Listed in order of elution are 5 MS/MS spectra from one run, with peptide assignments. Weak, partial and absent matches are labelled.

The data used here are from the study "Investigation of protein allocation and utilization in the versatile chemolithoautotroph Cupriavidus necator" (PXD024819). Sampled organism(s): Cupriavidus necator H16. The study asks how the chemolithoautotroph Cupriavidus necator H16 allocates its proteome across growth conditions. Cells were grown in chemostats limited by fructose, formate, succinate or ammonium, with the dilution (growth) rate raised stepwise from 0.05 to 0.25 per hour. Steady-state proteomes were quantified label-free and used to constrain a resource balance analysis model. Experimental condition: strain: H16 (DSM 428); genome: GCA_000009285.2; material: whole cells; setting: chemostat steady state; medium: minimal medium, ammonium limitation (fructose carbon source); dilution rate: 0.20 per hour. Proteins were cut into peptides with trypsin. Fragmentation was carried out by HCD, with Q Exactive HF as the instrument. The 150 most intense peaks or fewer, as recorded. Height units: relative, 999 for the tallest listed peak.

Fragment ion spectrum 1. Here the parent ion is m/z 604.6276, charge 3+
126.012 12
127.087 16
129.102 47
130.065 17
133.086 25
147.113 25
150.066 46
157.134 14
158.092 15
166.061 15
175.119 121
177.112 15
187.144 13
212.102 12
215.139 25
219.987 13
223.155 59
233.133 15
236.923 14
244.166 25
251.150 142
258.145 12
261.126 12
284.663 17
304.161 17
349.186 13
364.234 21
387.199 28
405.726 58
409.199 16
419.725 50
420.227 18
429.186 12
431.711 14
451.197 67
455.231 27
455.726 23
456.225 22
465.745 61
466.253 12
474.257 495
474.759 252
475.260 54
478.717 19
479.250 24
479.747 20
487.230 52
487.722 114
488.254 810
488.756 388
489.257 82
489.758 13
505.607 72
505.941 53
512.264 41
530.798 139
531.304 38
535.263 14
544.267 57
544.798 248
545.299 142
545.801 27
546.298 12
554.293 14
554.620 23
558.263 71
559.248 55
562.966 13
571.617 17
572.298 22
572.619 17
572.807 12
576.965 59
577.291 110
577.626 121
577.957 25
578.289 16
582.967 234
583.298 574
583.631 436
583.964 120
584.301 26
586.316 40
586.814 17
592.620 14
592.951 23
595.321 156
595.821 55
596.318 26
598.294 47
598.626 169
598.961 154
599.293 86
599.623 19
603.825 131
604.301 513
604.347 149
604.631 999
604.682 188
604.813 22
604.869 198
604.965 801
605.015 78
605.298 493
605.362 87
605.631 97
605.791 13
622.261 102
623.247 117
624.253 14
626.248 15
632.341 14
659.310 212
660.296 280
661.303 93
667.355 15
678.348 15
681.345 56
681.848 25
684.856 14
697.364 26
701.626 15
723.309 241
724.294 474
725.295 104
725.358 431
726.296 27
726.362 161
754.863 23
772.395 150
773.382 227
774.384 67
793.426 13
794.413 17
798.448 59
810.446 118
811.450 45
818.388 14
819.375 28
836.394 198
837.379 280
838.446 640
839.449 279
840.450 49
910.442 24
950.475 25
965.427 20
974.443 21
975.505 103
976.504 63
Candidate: GPGREVELHLTGN[Deamidated]M[Oxidation]ER (98%)
Precursor mass error: -1.2 ppm; Source protein: Copper resistance protein A, multi-copper oxidase (copA, Q0JZ57)
Identified fragments: 127.087: a(2), 158.092: y(1)-NH3, 175.119: y(1), 187.144: internal LT-CO, 212.102: b(3), 215.139: internal LT, 223.155: internal LH-CO, 251.150: internal LH, 304.161: y(2), 364.234: internal LHL, 387.199: y(3)-CH4SO, 419.725: b(8)++, 420.227: b(8)++ iso1, 451.197: y(3), 455.726: y(8)-CH4SO++, 456.225: y(8)-CH4SO++ iso1, 478.717: y(8)-H2O++, 479.250: b(9)-H2O++, 479.747: b(9)-H2O++ iso1, 487.722: y(8)++, 488.254: b(9)++, 488.756: b(9)++ iso1, 489.257: b(9)++ iso2, 489.758: b(9)++ iso3, 512.264: y(9)-CH4SO++, 535.263: y(9)-H2O++, 544.267: y(9)++, 544.798: b(10)++, 545.299: b(10)++ iso1, 545.801: b(10)++ iso2, 546.298: b(10)++ iso3, 559.248: y(5)-CH4SO, 583.298: parent-CH4SO+++, 583.631: parent-CH4SO+++ iso1, 583.964: parent-CH4SO+++ iso2, 584.301: parent-CH4SO+++ iso3, 586.316: b(11)-H2O++, 586.814: b(11)-H2O++ iso1, 595.321: b(11)++, 595.821: b(11)++ iso1, 596.318: b(11)++ iso2, 598.626: parent-H2O+++, 598.961: parent-H2O+++ iso1, 599.293: parent-H2O+++ iso2, 599.623: parent-H2O+++ iso3, 604.631: parent+++, 623.247: y(5), 624.253: y(5) iso1, 660.296: y(6)-CH4SO, 661.303: y(6)-CH4SO iso1, 681.345: b(13)++, 681.848: b(13)++ iso1, 697.364: a(7), 724.294: y(6), 725.295: y(6) iso1, 725.358: b(7), 726.296: y(6) iso2, 726.362: b(7) iso1, 754.863: b(14)++, 773.382: y(7)-CH4SO, 774.384: y(7)-CH4SO iso1, 810.446: a(8), 811.450: a(8) iso1, 837.379: y(7), 838.446: b(8), 839.449: b(8) iso1, 840.450: b(8) iso2, 910.442: y(8)-CH4SO, 974.443: y(8), 975.505: b(9), 976.504: b(9) iso1

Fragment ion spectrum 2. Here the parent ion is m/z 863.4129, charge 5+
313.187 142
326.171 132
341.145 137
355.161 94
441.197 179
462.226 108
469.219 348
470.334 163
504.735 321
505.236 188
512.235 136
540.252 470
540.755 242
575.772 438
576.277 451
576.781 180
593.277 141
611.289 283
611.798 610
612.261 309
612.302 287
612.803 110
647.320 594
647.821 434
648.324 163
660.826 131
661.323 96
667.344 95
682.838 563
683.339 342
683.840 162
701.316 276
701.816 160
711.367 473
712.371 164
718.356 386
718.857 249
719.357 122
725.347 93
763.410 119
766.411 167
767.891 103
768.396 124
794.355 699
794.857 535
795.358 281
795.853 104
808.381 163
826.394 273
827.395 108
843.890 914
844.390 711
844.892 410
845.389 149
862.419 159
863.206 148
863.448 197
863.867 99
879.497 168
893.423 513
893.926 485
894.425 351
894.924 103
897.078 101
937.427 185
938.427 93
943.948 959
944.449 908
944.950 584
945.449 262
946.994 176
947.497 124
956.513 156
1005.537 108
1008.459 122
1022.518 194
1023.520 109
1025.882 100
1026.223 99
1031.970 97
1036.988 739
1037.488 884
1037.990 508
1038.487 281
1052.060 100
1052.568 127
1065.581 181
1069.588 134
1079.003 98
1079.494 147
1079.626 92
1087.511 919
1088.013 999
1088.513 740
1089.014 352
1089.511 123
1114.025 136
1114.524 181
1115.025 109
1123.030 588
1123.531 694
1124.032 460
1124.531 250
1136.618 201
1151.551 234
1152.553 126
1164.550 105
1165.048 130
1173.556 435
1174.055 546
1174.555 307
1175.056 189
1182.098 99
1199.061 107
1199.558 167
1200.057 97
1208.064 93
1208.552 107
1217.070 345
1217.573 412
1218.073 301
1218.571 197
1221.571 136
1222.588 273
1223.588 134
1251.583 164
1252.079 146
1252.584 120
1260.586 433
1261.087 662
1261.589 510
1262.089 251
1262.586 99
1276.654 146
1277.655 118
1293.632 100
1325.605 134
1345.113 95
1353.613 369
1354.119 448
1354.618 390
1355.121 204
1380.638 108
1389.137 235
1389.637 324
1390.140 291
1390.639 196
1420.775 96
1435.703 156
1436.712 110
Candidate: ITPQDGVDPVEAAAAVAGESSTATWTVVWTDRLTAC[Carbamidomethyl]DMYR via the M+2 peak (99%)
Identified fragments: 313.187: internal AAAV, 326.171: internal PVE, 341.145: internal PQD, 441.197: internal DPVE, 469.219: y(3), 593.277: y(9)++, 612.261: internal PQDGVD, 701.316: y(11)++, 701.816: y(11)++ iso1, 711.367: b(7), 712.371: b(7) iso1, 725.347: y(17)+++, 794.355: y(12)++, 794.857: y(12)++ iso1, 795.358: y(12)++ iso2, 795.853: y(12)++ iso3, 808.381: b(8)-H2O, 826.394: b(8), 827.395: b(8) iso1, 843.890: y(13)++, 844.390: y(13)++ iso1, 844.892: y(13)++ iso2, 845.389: y(13)++ iso3, 893.423: y(14)++, 893.926: y(14)++ iso1, 894.425: y(14)++ iso2, 894.924: y(14)++ iso3, 943.948: y(15)++, 944.449: y(15)++ iso1, 944.950: y(15)++ iso2, 945.449: y(15)++ iso3, 1022.518: b(10), 1023.520: b(10) iso1, 1036.988: y(16)++, 1037.488: y(16)++ iso1, 1037.990: y(16)++ iso2, 1038.487: y(16)++ iso3, 1079.003: y(17)-NH3++, 1087.511: y(17)++, 1088.013: y(17)++ iso1, 1088.513: y(17)++ iso2, 1089.014: y(17)++ iso3, 1114.025: y(18)-H2O++, 1114.524: y(18)-H2O++ iso1, 1115.025: y(18)-H2O++ iso2, 1123.030: y(18)++, 1123.531: y(18)++ iso1, 1124.032: y(18)++ iso2, 1124.531: y(18)++ iso3, 1151.551: b(11), 1152.553: b(11) iso1, 1164.550: y(19)-H2O++, 1165.048: y(19)-H2O++ iso1, 1173.556: y(19)++, 1174.055: y(19)++ iso1, 1174.555: y(19)++ iso2, 1175.056: y(19)++ iso3, 1208.064: y(20)-H2O++, 1217.070: y(20)++, 1217.573: y(20)++ iso1, 1218.073: y(20)++ iso2, 1218.571: y(20)++ iso3, 1222.588: b(12), 1223.588: b(12) iso1, 1251.583: y(21)-H2O++, 1252.079: y(21)-H2O++ iso1, 1252.584: y(21)-H2O++ iso2, 1260.586: y(21)++, 1261.087: y(21)++ iso1, 1261.589: y(21)++ iso2, 1262.089: y(21)++ iso3, 1293.632: b(13), 1353.613: y(23)++, 1354.119: y(23)++ iso1, 1354.618: y(23)++ iso2, 1355.121: y(23)++ iso3, 1389.137: y(24)++, 1389.637: y(24)++ iso1, 1390.140: y(24)++ iso2, 1390.639: y(24)++ iso3, 1435.703: b(15), 1436.712: b(15) iso1

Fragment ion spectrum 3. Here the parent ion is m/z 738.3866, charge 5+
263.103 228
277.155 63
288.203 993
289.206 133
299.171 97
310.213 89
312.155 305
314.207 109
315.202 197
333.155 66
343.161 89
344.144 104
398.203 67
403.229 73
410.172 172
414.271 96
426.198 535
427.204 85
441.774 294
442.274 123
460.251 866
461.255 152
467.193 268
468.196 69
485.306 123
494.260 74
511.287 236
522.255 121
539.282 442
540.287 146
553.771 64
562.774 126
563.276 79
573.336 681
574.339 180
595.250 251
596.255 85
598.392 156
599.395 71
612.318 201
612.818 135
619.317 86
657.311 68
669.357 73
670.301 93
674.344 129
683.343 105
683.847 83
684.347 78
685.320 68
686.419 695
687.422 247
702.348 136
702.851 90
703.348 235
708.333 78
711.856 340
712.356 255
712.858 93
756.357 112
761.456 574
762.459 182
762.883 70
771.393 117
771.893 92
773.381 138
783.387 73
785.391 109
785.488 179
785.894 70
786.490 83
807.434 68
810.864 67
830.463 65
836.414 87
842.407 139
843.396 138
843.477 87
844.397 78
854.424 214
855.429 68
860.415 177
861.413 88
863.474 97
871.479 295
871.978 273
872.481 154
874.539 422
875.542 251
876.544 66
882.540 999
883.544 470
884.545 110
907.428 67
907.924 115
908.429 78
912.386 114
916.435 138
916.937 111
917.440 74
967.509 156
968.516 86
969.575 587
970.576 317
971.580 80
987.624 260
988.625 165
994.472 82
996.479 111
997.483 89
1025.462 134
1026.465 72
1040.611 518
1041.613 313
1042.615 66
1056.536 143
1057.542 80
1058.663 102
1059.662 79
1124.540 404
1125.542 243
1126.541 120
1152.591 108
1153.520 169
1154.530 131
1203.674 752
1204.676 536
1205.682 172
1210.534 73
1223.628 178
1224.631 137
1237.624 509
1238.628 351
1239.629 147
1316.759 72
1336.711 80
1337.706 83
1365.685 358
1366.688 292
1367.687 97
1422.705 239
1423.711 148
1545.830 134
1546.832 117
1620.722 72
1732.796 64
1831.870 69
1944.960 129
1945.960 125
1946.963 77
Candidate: VLTMDLHADQIQGFFDIPVDNIYASPVLLGDLR via the M+2 peak (99%)
Source protein: Ribose-phosphate pyrophosphokinase (prsA, Q0KEP8)
Identified fragments: 263.103: internal FD, 277.155: internal IY, 288.203: y(2), 289.206: y(2) iso1, 299.171: internal IQG, 310.213: internal IPV, 312.155: internal PVD, 314.207: b(3), 333.155: internal QGF, 343.161: internal DNI, 403.229: y(3), 410.172: internal FFD, 426.198: internal PVDN, 427.204: internal PVDN iso1, 441.774: y(8)++, 442.274: y(8)++ iso1, 460.251: y(4), 461.255: y(4) iso1, 467.193: internal GFFD, 468.196: internal GFFD iso1, 539.282: internal PVDNI, 540.287: internal PVDNI iso1, 553.771: b(10)-H2O++, 562.774: b(10)++, 563.276: b(10)++ iso1, 573.336: y(5), 574.339: y(5) iso1, 619.317: b(11)++, 674.344: b(12)-H2O++, 683.343: b(12)++, 683.847: b(12)++ iso1, 684.347: b(12)++ iso2, 686.419: y(6), 687.422: y(6) iso1, 702.348: internal PVDNIY, 703.348: b(13)-NH3++, 711.856: b(13)++, 712.356: b(13)++ iso1, 712.858: b(13)++ iso2, 785.391: b(14)++, 785.488: y(7), 785.894: b(14)++ iso1, 786.490: y(7) iso1, 871.479: y(16)++, 871.978: y(16)++ iso1, 872.481: y(16)++ iso2, 882.540: y(8), 883.544: y(8) iso1, 884.545: y(8) iso2, 907.428: b(16)-H2O++, 907.924: b(16)-NH3++, 908.429: b(16)-NH3++ iso1, 916.435: b(16)++, 916.937: b(16)++ iso1, 917.440: b(16)++ iso2, 969.575: y(9), 970.576: y(9) iso1, 971.580: y(9) iso2, 996.479: b(9), 997.483: b(9) iso1, 1040.611: y(10), 1041.613: y(10) iso1, 1042.615: y(10) iso2, 1124.540: b(10), 1125.542: b(10) iso1, 1126.541: b(10) iso2, 1152.591: y(21)-NH3++, 1203.674: y(11), 1204.676: y(11) iso1, 1205.682: y(11) iso2, 1237.624: b(11), 1238.628: b(11) iso1, 1239.629: b(11) iso2, 1316.759: y(12), 1336.711: y(24)-H2O++, 1365.685: b(12), 1366.688: b(12) iso1, 1367.687: b(12) iso2, 1422.705: b(13), 1423.711: b(13) iso1, 1545.830: y(14), 1546.832: y(14) iso1, 1831.870: b(16), 1944.960: b(17), 1945.960: b(17) iso1, 1946.963: b(17) iso2

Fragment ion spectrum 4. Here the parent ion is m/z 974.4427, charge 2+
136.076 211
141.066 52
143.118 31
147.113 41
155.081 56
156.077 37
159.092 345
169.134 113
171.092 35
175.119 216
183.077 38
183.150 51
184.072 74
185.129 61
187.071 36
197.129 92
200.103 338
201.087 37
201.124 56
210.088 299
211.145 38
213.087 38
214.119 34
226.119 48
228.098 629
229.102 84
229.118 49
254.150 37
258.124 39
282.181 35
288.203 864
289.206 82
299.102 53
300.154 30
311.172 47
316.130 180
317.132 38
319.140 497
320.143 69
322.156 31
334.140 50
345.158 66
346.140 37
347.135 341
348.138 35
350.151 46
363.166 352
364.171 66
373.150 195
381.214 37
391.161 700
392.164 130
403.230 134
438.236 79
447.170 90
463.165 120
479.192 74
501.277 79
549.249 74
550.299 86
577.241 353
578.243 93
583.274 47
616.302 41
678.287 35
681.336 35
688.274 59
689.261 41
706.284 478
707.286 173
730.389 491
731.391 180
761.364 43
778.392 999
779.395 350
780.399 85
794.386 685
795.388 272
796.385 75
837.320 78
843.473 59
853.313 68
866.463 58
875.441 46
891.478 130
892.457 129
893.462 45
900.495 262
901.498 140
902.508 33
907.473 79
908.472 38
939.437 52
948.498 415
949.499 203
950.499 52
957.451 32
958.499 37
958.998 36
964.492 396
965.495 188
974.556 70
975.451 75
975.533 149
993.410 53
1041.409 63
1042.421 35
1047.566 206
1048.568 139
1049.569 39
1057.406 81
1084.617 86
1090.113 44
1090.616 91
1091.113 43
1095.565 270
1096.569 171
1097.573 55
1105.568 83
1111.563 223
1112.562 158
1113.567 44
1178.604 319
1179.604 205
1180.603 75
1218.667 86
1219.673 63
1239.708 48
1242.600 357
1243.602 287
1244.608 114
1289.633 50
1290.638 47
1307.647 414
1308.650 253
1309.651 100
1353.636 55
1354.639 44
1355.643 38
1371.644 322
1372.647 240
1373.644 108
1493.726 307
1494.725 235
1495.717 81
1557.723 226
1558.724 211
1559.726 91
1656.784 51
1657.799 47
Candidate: [Formyl]-NTYWEMFGLPMFDLR (75%)
Identified fragments: 136.076: Imm-Y, 159.092: Imm-W, 175.119: y(1), 288.203: y(2), 289.206: y(2) iso1, 403.230: y(3), 447.170: internal WEM, 479.192: internal YWE, 550.299: y(4), 681.336: y(5), 761.364: y(6)-NH3, 778.392: y(6), 779.395: y(6) iso1, 780.399: y(6) iso2, 853.313: b(6), 891.478: y(7), 948.498: y(8), 949.499: y(8) iso1, 950.499: y(8) iso2, 1057.406: b(8), 1095.565: y(9), 1096.569: y(9) iso1, 1097.573: y(9) iso2

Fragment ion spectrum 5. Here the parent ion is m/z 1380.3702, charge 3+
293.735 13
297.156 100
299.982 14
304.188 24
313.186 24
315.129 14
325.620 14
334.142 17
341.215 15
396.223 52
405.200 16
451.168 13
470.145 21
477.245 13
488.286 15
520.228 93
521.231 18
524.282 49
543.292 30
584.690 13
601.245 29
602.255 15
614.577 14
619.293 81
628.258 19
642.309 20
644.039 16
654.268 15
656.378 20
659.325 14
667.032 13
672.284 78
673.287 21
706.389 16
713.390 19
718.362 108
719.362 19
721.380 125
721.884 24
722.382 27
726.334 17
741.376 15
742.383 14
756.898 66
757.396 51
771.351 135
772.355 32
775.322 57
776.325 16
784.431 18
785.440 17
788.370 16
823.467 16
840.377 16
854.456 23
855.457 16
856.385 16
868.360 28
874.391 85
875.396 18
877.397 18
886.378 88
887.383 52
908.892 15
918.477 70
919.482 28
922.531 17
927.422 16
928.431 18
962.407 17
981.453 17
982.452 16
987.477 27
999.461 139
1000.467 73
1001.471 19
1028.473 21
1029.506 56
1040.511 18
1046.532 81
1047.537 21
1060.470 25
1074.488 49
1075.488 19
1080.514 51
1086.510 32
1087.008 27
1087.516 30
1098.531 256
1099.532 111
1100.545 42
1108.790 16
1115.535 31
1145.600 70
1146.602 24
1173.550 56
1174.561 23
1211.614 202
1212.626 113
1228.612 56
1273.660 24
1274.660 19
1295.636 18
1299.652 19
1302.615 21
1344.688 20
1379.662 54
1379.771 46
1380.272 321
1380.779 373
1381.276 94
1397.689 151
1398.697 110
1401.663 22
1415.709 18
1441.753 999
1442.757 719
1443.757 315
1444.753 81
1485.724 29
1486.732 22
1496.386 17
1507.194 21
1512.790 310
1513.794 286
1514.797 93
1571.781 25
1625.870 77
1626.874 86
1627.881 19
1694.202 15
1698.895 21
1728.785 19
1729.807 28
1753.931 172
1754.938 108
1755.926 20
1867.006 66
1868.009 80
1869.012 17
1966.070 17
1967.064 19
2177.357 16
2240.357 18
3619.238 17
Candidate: N[Deamidated]EIGGEAVDIVLWSEDPAQFVIGALAPAQVQSIVVDEEK via the M+2 peak (90%)
Source protein: Transcription termination/antitermination protein NusA (nusA, Q0K9B8)
Identified fragments: 297.156: internal PAQ, 313.186: internal GALA, 315.129: internal GGEA, 341.215: internal VIGA, 396.223: internal PAQV, 405.200: y(3), 488.286: internal QFVI, 520.228: y(4), 521.231: y(4) iso1, 524.282: internal PAQVQ, 543.292: internal PAQFV, 601.245: b(6), 619.293: y(5), 654.268: b(7)-H2O, 656.378: internal PAQFVI, 672.284: b(7), 673.287: b(7) iso1, 718.362: y(6), 719.362: y(6) iso1, 721.380: y(13)++, 721.884: y(13)++ iso1, 722.382: y(13)++ iso2, 756.898: y(14)++, 757.396: y(14)++ iso1, 771.351: b(8), 772.355: b(8) iso1, 868.360: b(9)-H2O, 886.378: b(9), 887.383: b(9) iso1, 918.477: y(8), 919.482: y(8) iso1, 981.453: b(10)-H2O, 982.452: b(10)-H2O iso1, 999.461: b(10), 1000.467: b(10) iso1, 1001.471: b(10) iso2, 1029.506: y(9)-NH3, 1046.532: y(9), 1047.537: y(9) iso1, 1080.514: b(11)-H2O, 1098.531: b(11), 1099.532: b(11) iso1, 1100.545: b(11) iso2, 1145.600: y(10), 1146.602: y(10) iso1, 1211.614: b(12), 1212.626: b(12) iso1, 1273.660: y(11), 1274.660: y(11) iso1, 1344.688: y(12), 1397.689: b(13), 1398.697: b(13) iso1, 1441.753: y(13), 1442.757: y(13) iso1, 1443.757: y(13) iso2, 1444.753: y(13) iso3, 1512.790: y(14), 1513.794: y(14) iso1, 1514.797: y(14) iso2, 1625.870: y(15), 1626.874: y(15) iso1, 1627.881: y(15) iso2, 1728.785: b(16), 1753.931: y(17), 1754.938: y(17) iso1, 1755.926: y(17) iso2, 1867.006: y(18), 1868.009: y(18) iso1, 1869.012: y(18) iso2, 1966.070: y(19), 1967.064: y(19) iso1